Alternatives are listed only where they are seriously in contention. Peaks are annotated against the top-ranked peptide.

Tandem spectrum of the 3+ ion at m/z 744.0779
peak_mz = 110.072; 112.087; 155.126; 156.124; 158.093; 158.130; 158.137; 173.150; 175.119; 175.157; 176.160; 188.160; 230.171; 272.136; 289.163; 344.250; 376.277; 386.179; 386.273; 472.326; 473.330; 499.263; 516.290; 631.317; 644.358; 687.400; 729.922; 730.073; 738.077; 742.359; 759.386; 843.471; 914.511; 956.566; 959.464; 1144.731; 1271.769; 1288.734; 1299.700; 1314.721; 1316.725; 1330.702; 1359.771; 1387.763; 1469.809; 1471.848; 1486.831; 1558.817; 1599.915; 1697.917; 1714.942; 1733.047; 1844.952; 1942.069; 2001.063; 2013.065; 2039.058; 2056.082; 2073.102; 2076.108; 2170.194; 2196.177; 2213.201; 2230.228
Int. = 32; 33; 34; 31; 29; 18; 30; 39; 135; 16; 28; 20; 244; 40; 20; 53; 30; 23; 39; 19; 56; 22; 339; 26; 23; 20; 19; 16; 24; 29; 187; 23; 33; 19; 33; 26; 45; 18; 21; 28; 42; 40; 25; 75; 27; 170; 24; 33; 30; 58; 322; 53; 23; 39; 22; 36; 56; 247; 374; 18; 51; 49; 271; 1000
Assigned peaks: imm R-NH3 (112.087), y1-NH3 (158.093), y1 (175.119), whole tag (230.171), y2-NH3 (272.136), y2 (289.163), y3-NH3 (386.179), b1 (386.273), y4-NH3 (499.263), y4 (516.290), y5 (631.317), b3 (644.358), prec-H2O+++ (738.077), b4-NH3 (742.359), b4 (759.386), y7 (843.471), y8 (914.511), b6 (959.464), y9 (1271.769), a7 (1288.734), b7-NH3 (1299.700), b7 (1316.725), a8 (1359.771), b8 (1387.763), b9-NH3 (1469.809), y11 (1471.848), b9 (1486.831), b10 (1599.915), b11-NH3 (1697.917), b11 (1714.942), y14 (1844.952), b13 (1942.069), prec (2230.228)
Putative IDs: {"[TMT6plex]-REEDAEK[TMT6plex]AVIDLNNR": "99%"}
Calculated mass: 2229.2119 Da; Precursor mass error: -0.0 ppm; Source protein: Splicing factor U2AF 35 kDa subunit (U2AF1, Q01081); Location: 119-133; Species: Homo sapiens; Observed mass: 2229.212 Da; Order not shown by the fragments: A5-E6, L12-N13

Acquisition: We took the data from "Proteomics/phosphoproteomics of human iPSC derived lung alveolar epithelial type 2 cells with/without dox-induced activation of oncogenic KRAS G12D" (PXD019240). Material from Homo sapiens was analysed. Conditions of this sample: strain: iPSC line with NKX2-1 GFP and SFTPC tdTomato reporters; material: iPSC-derived alveolar epithelial type 2 cells; genotype: doxycycline-inducible KRAS G12D in AAVS1; extract: whole proteome; tmt mix: doxycycline vs vehicle. Peptides were generated by digestion with trypsin. The experiment used Q Exactive HF-X as its mass spectrometer. Fragments with a clear isotope pattern were recalculated as singly charged ions.